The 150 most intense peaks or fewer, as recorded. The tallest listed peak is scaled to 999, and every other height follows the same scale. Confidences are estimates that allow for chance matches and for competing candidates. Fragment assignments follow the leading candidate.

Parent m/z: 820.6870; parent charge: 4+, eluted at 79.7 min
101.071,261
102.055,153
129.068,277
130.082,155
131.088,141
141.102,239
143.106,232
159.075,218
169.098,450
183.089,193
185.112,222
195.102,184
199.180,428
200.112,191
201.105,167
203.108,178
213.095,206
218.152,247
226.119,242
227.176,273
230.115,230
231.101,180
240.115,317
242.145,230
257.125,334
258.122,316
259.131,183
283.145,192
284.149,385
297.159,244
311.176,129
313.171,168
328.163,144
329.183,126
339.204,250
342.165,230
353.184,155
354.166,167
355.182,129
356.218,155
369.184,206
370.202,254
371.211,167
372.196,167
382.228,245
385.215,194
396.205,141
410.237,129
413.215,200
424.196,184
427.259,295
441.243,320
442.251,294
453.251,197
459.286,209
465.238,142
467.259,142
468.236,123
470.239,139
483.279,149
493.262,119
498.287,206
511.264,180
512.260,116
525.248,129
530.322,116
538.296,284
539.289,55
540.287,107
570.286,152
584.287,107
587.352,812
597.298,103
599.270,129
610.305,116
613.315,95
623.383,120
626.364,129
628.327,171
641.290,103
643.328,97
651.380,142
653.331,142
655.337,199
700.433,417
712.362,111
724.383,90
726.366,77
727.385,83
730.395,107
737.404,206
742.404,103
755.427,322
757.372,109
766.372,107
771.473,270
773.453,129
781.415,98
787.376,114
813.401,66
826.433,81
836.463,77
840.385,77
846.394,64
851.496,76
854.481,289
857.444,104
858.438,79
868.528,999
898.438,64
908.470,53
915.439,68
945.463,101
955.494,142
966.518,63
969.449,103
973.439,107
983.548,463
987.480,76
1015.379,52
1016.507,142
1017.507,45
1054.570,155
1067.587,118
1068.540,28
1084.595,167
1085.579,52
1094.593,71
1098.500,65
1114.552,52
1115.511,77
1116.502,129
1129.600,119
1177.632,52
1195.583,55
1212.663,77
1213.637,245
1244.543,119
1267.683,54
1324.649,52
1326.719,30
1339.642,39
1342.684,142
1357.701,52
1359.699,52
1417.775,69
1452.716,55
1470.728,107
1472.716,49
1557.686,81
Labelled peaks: 101.071 imm Q, 102.055 imm E, 199.180 a2, 218.152 y2, 227.176 b2, 230.115 TAG internal, 257.125 GAQ internal, 329.183 AKE internal, 339.204 PAIG internal, 356.218 b3, 410.237 PAIGA internal, 427.259 b4, 459.286 y4, 483.279 y10-H2O^2, 498.287 b5, 530.322 y5, 538.296 PAIGAQ internal, 587.352 y6, 700.433 y7, 755.427 b7, 771.473 y8, 851.496 y9-NH3, 854.481 b8, 868.528 y9, 966.518 b9-NH3, 983.548 b9, 1054.570 y11, 1084.595 b10, 1212.663 y13, 1213.637 b11, 1324.649 b12-H2O, 1342.684 b12, 1452.716 b13-H2O, 1470.728 b13
Likeliest peptide: LLEAAKEVETEEQIAATAGISAADPAIGAQIAK, 0.99
PTMs: none | Monoisotopic mass: 3278.7246 Da | Error: -1.7 ppm | Explained intensity: 34% | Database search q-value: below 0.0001 | Source protein: Chaperonin GroEL 2 (groEL2, Q8NM64) | Protein's organism: Corynebacterium glutamicum | Observed mass: 3278.719 Da

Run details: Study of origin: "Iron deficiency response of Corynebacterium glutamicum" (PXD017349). The sample is from Corynebacterium glutamicum ATCC 13032. The sample: strain: ATCC 13032; genotype: wild type; material: cells; medium: glucose minimal medium; time: late exponential phase; treatment: regular iron; dose: 36 µM iron. Protein digestion was performed with trypsin. Instrument = TripleTOF 6600.